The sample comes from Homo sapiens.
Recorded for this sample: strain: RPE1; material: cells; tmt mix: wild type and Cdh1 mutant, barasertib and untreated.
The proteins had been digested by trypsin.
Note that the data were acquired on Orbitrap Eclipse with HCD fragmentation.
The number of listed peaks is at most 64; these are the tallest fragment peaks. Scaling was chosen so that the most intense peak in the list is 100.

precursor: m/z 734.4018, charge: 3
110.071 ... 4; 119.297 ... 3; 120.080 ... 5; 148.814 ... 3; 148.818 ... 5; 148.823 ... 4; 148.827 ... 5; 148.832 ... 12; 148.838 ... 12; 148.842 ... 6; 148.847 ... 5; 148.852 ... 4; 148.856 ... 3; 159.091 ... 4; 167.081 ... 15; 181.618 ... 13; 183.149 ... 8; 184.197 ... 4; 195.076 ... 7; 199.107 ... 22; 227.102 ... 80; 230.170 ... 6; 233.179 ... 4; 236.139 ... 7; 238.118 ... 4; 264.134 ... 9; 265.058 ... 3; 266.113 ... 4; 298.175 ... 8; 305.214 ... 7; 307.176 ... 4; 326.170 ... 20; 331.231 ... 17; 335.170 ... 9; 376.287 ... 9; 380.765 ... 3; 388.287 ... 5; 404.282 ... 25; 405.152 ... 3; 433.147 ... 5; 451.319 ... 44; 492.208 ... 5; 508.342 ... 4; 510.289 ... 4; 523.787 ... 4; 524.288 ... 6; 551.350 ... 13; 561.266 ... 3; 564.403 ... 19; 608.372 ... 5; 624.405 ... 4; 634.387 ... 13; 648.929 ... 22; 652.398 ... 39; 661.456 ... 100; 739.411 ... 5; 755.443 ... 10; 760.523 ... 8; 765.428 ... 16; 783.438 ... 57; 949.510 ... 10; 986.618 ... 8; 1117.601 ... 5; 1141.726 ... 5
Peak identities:
y1	451.319
y2	564.403
y3	661.456
y3(2+)	331.231
y4	760.523
y4(2+)	380.765
y6	986.618
b1	404.282
b2	551.350
b3	652.398
b4	783.438
b3-H2O	634.387
b4-H2O	765.428
b6-H3PO4	949.510
b8-H3PO4	1117.601
a1	376.287
a3	624.405
a4	755.443
int(PE-CO)	199.107
int(PE)	227.102
int(PS(ph))	265.058
int(PEV)	326.170
int(PS(ph)PA)	433.147
Imm-F	120.080
tag ion	305.214
Best hit: (tmtpro)-VFTMPS(ph)PAPEVPLK(tmtpro)
Reliability: 99%
Chemical formula: C87[13C]14H164N17[15N]4O28PS | Calculated mass: 2200.1864 Da | Bond coverage: 9 of 13 | Protein's organism: Homo sapiens | Neutral mass: 2200.184 Da | Termini: one end was not made by the enzyme